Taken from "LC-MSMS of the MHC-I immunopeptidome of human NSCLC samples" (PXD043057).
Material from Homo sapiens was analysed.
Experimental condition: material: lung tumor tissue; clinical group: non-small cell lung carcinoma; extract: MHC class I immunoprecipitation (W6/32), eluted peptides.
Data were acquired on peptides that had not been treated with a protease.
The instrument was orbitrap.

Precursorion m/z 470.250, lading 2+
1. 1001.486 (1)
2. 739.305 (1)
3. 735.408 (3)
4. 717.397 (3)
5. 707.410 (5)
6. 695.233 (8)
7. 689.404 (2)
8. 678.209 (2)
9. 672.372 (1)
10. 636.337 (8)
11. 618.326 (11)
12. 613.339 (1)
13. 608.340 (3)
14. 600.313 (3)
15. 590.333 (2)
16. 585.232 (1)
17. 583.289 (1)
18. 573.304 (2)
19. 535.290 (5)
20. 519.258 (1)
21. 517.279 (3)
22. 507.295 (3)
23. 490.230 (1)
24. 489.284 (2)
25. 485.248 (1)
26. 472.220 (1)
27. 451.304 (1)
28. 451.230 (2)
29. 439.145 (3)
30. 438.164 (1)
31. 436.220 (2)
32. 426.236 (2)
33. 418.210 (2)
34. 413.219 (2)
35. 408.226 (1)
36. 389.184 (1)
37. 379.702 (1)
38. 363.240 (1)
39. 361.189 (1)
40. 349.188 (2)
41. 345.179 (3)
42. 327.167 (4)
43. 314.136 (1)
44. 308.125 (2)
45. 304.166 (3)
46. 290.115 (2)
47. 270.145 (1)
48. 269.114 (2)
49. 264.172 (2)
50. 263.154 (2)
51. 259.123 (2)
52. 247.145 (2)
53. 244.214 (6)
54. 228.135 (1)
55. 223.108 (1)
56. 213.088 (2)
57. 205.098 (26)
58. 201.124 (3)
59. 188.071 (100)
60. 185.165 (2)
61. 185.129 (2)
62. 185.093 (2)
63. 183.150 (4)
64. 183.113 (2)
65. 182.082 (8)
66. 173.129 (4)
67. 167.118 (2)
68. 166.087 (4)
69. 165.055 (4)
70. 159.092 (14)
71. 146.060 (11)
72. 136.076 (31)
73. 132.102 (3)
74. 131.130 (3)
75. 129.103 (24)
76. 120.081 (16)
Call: KYGSVTVW 0.99
Modifications: none | Monoisotopic mass: 938.4862 Da | Explained intensity: 34% | Bond coverage: 5 of 7 | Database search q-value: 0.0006 | From protein: Serine/threonine-protein phosphatase 4 catalytic subunit (PPP4C, P60510) | Protein positions: 133-140 | Species: Homo sapiens | Observed mass: 938.485 Da | Residues the ladder does not order: K1-G3
Fragment ions: imm Y 136.076, imm W 159.092, y1 205.098, a2 264.172, internal-YGS-H2O 290.115, y2 304.166, internal-YGS 308.125, internal-GSVT 345.179, b3 349.188, a4 408.226, b4-H2O 418.210, b4 436.220, a5 507.295, b5-H2O 517.279, b5 535.290, y5-H2O 573.304, a6 608.340, b6-H2O 618.326, b6 636.337, a7 707.410, b7-H2O 717.397, b7 735.408